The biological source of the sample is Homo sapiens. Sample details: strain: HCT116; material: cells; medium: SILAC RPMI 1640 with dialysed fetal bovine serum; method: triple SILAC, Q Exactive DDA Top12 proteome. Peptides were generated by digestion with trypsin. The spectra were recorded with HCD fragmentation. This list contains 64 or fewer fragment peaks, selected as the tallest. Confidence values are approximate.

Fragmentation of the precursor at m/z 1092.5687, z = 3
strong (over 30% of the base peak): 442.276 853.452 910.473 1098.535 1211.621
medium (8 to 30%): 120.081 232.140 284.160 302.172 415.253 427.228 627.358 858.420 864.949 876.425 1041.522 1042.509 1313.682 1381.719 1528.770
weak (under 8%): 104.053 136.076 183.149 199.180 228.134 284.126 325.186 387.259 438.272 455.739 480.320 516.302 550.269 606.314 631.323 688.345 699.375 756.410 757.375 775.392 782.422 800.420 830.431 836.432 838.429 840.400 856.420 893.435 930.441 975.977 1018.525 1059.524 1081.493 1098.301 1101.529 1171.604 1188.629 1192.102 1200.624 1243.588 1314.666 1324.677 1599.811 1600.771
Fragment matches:
232.140 → y2
442.276 → y4
627.358 → y6
756.410 → y7
853.452 → y8
427.228 → y8++
910.473 → y9
455.739 → y9++
1041.522 → y10
1098.535 → y11
1211.621 → y12
606.314 → y12++
1381.719 → y14
1528.770 → y15
1599.811 → y16
800.420 → y16++
302.172 → b3
415.253 → b4
516.302 → b5
631.323 → b6
688.345 → b7
775.392 → b8
876.425 → b9
1200.624 → b12
1313.682 → b13
836.432 → y8-NH3
893.435 → y9-NH3
1081.493 → y11-NH3
284.160 → b3-H2O
757.375 → b8-H2O
858.420 → b9-H2O
387.259 → a4
228.134 → int. IN
284.126 → int. GPE
325.186 → int. PIN
438.272 → int. PINL
104.053 → M immonium
120.081 → F immonium
Candidate: STLITDGSTPINLFNTAFGLLGMGPEGQPLGR isolated at M+1 [0.90]
Modifications: none | Monoisotopic mass: 3273.6704 Da | Protein match: Major vault protein (MVP, Q14764) | Position in protein: 829-860